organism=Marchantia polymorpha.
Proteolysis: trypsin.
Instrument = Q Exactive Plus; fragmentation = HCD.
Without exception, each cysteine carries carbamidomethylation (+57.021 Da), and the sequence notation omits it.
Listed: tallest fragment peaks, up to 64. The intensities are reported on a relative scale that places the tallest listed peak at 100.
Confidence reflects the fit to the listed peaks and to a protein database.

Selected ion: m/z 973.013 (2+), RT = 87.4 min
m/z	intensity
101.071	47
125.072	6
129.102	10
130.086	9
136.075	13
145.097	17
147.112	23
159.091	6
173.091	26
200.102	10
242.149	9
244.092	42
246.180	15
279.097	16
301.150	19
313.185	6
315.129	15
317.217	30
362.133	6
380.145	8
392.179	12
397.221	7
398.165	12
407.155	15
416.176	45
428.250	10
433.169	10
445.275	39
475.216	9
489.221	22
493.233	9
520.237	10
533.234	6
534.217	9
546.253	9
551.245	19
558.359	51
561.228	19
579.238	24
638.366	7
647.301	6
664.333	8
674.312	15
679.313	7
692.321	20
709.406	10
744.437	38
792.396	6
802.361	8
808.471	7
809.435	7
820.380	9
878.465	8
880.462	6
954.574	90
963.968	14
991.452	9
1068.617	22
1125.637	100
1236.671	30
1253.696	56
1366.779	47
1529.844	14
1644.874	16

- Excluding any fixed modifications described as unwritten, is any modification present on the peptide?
  None.

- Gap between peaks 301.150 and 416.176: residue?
  Difference 115.026, in line with aspartate (D) (residue mass 115.027).

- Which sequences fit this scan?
  TAQDYLQGNPLWLQAVK
How sure: confident, 99%
Also possible: none

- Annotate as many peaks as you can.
  101.071 is immonium Q | 129.102 is y1-H2O | 130.086 is y1-NH3 | 136.075 is immonium Y | 145.097 is a2 | 147.112 is y1 | 159.091 is immonium W | 173.091 is b2 | 200.102 is int AQ | 242.149 is int LQ | 244.092 is int QD | 246.180 is y2 | 279.097 is int DY | 301.150 is b3 | 313.185 is int LQA | 315.129 is int AQD | 317.217 is y3 | 392.179 is int DYL | 397.221 is int PLW | 398.165 is b4-H2O | 407.155 is int QDY | 416.176 is b4 | 428.250 is y4-NH3 | 445.275 is y4 | 520.237 is int QDYL | 551.245 is a5 | 558.359 is y5 | 561.228 is b5-H2O | 579.238 is b5 | 638.366 is int PLWLQ | 674.312 is b6-H2O | 692.321 is b6 | 744.437 is y6 | 820.380 is b7 | 954.574 is y8 | 991.452 is b9 | 1068.617 is y9 | 1125.637 is y10 | 1236.671 is y11-NH3 | 1253.696 is y11 | 1366.779 is y12 | 1529.844 is y13 | 1644.874 is y14

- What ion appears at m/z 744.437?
  The ion y6 accounts for m/z 744.437: the last 6 residues (WLQAVK), charge 1+.